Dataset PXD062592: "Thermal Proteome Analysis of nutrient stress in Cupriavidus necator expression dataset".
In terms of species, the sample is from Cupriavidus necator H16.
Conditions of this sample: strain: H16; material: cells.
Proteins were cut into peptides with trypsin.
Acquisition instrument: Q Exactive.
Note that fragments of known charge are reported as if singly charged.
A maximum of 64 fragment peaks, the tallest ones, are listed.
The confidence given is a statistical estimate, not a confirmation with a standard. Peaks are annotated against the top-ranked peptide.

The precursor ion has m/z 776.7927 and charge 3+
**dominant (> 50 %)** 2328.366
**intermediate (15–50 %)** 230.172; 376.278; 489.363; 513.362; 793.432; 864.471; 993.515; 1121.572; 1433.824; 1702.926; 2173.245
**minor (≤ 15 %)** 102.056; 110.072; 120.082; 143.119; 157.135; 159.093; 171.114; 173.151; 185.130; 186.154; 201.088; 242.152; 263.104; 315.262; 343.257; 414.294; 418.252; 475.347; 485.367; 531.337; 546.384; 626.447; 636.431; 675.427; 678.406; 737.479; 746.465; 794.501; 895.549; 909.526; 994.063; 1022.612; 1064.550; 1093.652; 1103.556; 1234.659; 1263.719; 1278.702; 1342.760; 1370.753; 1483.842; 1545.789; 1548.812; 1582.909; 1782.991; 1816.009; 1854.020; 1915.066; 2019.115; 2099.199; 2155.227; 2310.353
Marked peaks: 102.056 is imm E | 230.172 is whole tag | 315.262 is a1 | 343.257 is b1 | 376.278 is y1 | 414.294 is b2 | 475.347 is y2 | 485.367 is a3 | 513.362 is b3 | 546.384 is y3 | 626.447 is b4 | 675.427 is y4 | 746.465 is y5 | 895.549 is b7 | 1263.719 is y10 | 1342.760 is a12 | 1370.753 is b12 | 1433.824 is y12 | 1483.842 is b13 | 1582.909 is b14 | 1702.926 is y15 | 1782.991 is b16 | 1816.009 is y16 | 1854.020 is b17 | 1915.066 is y17 | 2328.366 is precursor
Peptide matches:
1) (+229.16)-IAVLPGDGIGPEIVAEAVK(+229.16) plus a sodium ion in place of a proton (+21.982 Da), site not determined [0.90]
Source protein: 3-isopropylmalate dehydrogenase (leuB3, Q0K8H0)
Organism: Cupriavidus necator